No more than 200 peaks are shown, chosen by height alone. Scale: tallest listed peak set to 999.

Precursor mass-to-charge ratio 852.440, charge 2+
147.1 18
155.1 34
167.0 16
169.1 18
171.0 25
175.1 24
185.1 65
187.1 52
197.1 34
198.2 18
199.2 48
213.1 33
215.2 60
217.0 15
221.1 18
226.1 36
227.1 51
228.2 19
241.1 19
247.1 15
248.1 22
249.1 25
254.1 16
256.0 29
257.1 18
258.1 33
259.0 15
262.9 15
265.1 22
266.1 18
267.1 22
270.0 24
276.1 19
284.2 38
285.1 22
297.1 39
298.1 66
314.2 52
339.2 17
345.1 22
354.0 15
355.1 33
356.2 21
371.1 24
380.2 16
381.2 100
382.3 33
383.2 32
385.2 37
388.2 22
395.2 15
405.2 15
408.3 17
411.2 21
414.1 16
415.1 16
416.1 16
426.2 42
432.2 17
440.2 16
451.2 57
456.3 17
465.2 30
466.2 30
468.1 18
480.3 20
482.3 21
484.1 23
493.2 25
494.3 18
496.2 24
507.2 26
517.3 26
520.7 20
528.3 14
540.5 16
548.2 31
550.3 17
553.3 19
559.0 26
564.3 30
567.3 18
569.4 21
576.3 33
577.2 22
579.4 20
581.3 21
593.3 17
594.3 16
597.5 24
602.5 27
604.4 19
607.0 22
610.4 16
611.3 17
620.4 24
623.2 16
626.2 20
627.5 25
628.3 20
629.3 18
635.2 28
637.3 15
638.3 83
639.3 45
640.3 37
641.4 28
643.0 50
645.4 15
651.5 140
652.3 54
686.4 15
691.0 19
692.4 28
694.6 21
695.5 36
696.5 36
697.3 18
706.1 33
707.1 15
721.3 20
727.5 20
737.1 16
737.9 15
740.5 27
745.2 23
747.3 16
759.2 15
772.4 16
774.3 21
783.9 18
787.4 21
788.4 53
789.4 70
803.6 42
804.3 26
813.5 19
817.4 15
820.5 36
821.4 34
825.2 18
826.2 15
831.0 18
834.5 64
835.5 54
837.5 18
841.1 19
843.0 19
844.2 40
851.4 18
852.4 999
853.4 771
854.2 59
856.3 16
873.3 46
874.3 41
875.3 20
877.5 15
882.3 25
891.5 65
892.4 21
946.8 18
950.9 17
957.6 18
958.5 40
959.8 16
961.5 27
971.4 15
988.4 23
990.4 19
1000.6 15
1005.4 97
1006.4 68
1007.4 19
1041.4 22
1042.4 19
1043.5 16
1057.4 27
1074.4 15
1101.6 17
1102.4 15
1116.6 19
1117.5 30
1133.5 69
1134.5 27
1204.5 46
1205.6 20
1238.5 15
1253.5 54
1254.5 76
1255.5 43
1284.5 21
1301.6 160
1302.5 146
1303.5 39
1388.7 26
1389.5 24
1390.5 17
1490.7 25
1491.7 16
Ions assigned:
185.1,y1
314.2,y2
451.2,y3
564.3,y4
692.4,y5
820.5,y6
891.5,y7
1005.4,y8
1133.5,y9
1204.5,y10
1301.6,y11
651.5,y11++
1388.7,y12
215.2,b2
813.5,b8
1253.5,b12
197.1,b2-H2O
298.1,b3-H2O
385.2,b4-H2O
482.3,b5-H2O
553.3,b6-H2O
187.1,a2
892.4,y7 M+1
1006.4,y8 M+1
1134.5,y9 M+1
1205.6,y10 M+1
1302.5,y11 M+1
1389.5,y12 M+1
Peptide matches:
  LTTSPAQNAQQLHER[Label:13C(6)15N(4)] - 99%
Formula: C64[13C]6H116N20[15N]4O25
Share of listed intensity explained: 20%
Bond coverage: 13 of 14
Taxon: Homo sapiens
Precursor neutral mass: 1702.865 Da

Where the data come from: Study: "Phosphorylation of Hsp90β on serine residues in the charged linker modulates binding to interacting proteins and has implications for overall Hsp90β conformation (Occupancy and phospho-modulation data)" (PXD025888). The sample under study is from Homo sapiens. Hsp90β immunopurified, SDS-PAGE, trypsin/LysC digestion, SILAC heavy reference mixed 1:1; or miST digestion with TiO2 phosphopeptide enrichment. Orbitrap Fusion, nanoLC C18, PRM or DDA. The measurements were made on Orbitrap Fusion. Fragment tolerance: 0.5 m/z.